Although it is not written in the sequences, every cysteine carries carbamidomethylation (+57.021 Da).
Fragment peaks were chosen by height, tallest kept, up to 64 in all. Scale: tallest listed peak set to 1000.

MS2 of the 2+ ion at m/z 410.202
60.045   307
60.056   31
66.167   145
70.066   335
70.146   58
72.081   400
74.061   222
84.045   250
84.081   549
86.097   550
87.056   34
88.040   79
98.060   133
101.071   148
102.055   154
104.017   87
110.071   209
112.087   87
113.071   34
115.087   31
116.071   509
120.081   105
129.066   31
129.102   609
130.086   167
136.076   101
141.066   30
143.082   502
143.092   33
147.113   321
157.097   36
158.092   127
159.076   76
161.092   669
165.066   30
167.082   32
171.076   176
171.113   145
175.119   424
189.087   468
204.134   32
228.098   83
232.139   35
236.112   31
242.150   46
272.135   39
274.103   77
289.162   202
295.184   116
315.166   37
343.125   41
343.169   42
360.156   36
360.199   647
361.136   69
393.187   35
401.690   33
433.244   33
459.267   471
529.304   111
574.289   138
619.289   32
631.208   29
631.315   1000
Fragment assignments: y1 (175.119); y2 (232.139); y3 (289.162); y4 (360.199); y5 (459.267); y6 (574.289); y7 (631.315); b2 (189.087); b4 (361.136); y1-NH3 (158.092); y3-NH3 (272.135); y4-NH3 (343.169); b2-H2O (171.076); b3-H2O (228.098); b4-H2O (343.125); a1 (60.045); a2 (161.092); prec-NH3^2 (401.690); int(AG-CO) (101.071); int(AG) (129.066); int(TG-H2O) (141.066); int(TG) (159.076); int(VA) (171.113); int(TGD) (274.103); Imm-V (72.081); Imm-T (74.061); Imm-D (88.040); Imm-R-NH3 (112.087)
Peptide candidates:
#1 STGDVAGGR (0.99)
Modified residues: none
Molecular formula: C31H54N12O14
Share of listed intensity explained: 53%
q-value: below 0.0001
Source protein: Dipeptidyl peptidase 3 (DPP3, Q9NY33)
Location: 630-638
Species: Homo sapiens
Residues whose order the peaks leave open: S1-T2

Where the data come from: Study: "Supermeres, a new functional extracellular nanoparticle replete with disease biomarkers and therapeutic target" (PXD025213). The sample comes from Homo sapiens. Proteins were digested with trypsin. Fragmentation by HCD; spectra measured on Q Exactive Plus.